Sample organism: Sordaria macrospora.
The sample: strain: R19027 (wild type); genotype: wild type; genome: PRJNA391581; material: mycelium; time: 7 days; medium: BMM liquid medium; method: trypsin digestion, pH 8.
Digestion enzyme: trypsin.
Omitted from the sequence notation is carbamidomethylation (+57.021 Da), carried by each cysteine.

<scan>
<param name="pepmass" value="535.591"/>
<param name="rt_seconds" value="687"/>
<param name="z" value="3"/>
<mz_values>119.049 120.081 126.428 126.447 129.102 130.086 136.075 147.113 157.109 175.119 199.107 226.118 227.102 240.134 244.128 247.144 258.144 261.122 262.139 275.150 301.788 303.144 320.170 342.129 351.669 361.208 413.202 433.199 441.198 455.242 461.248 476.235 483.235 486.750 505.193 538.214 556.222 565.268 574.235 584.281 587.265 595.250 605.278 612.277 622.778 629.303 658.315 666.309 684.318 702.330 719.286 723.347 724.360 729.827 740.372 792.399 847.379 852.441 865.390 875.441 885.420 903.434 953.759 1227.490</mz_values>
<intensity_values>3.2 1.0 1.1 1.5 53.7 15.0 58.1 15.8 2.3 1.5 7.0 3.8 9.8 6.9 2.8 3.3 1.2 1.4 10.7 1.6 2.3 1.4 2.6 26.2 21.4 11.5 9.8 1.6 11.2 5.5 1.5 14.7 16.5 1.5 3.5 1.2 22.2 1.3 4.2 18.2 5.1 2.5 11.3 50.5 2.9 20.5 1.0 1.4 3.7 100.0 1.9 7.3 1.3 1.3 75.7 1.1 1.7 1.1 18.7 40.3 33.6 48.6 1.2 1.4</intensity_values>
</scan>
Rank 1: RYYEKYPEDVDK
Confidence in the match: 0.99
Mods: none | Intensity explained: 91% | Protein's organism: Sordaria macrospora | Measured neutral mass: 1603.751 Da
Peaks accounted for:
m/z 129.102: y1-H2O
m/z 130.086: y1-NH3
m/z 136.075: imm. Y
m/z 147.113: y1
m/z 199.107: internal-PE-CO
m/z 227.102: internal-PE
m/z 240.134: internal-EK-H2O
m/z 244.128: y2-H2O
m/z 258.144: internal-EK
m/z 261.122: internal-YP
m/z 262.139: y2
m/z 303.144: y5 2+
m/z 320.170: b2
m/z 342.129: internal-PED
m/z 351.669: y6 2+
m/z 361.208: y3
m/z 433.199: y7 2+
m/z 441.198: internal-PEDV
m/z 455.242: a3
m/z 476.235: y4
m/z 483.235: b3
m/z 505.193: internal-YPED
m/z 556.222: internal-PEDVD
m/z 565.268: b8 2+
m/z 584.281: a4
m/z 587.265: y5-H2O
m/z 595.250: b4-NH3
m/z 605.278: y5
m/z 612.277: b4
m/z 622.778: b9 2+
m/z 684.318: y6-H2O
m/z 702.330: y6
m/z 723.347: b5-NH3
m/z 729.827: b11 2+
m/z 740.372: b5
m/z 847.379: y7-H2O
m/z 865.390: y7
m/z 875.441: a6
m/z 885.420: b6-H2O
m/z 903.434: b6